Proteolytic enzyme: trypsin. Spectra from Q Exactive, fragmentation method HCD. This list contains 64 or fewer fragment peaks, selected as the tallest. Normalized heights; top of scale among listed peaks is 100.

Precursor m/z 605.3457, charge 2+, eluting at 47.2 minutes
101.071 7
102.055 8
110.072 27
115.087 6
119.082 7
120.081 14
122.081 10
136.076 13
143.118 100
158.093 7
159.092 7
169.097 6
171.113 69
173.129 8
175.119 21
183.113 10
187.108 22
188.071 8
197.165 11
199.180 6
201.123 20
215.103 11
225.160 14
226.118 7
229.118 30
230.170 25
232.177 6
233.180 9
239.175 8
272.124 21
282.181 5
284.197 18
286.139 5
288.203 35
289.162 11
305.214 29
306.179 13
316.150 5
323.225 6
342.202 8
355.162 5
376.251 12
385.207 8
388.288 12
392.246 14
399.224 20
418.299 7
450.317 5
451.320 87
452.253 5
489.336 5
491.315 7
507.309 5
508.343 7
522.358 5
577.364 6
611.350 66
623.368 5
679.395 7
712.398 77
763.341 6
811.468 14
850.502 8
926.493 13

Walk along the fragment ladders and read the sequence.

The precursor, m/z 605.3457 with charge state 2+, has neutral mass 1208.677 Da.

Here is the y series, read from the C-terminus and starting from water plus a proton (19.018):
y1 451.320: +432.302 = K(+304.21)
y2 611.350: +160.030 = C(+57.02)
y3 712.398: +101.048 = T
y4 811.468: +99.070 = V
y5 926.493: +115.025 = D
MH+ exceeds the last y ion by 283.19, corresponding to residues left unassigned

b series, N-terminal residue first, counted from a proton (1.007):
b2 171.113: +170.106 = a mass that would fit A + V, or G + L/I
b3 284.197: +113.084 = L/I
b4 399.224: +115.027 = D

What the steps support is [170.106]LDVTC[Carbamidomethyl]K[TMTpro]; they leave the rest open. Mass does not tell L from I, so L stands for either.

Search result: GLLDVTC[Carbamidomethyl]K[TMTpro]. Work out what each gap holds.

The gap of 170.106 is GL, calculated 170.106.
Its calculated mass is 1208.676 Da, and the precursor gives 1208.677.

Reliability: firm, 99%
What each peak is: 143.118 = a2, 171.113 = b2, 173.129 = int(VT-CO), 183.113 = int(VT-H2O), 187.108 = int(DV-CO), 201.123 = int(VT), 215.103 = int(DV), 229.118 = int(LD), 284.197 = b3, 305.214 = whole tag, 316.150 = int(DVT), 342.202 = int(LLD), 399.224 = b4, 451.320 = y1, 611.350 = y2, 712.398 = y3, 811.468 = y4, 926.493 = y5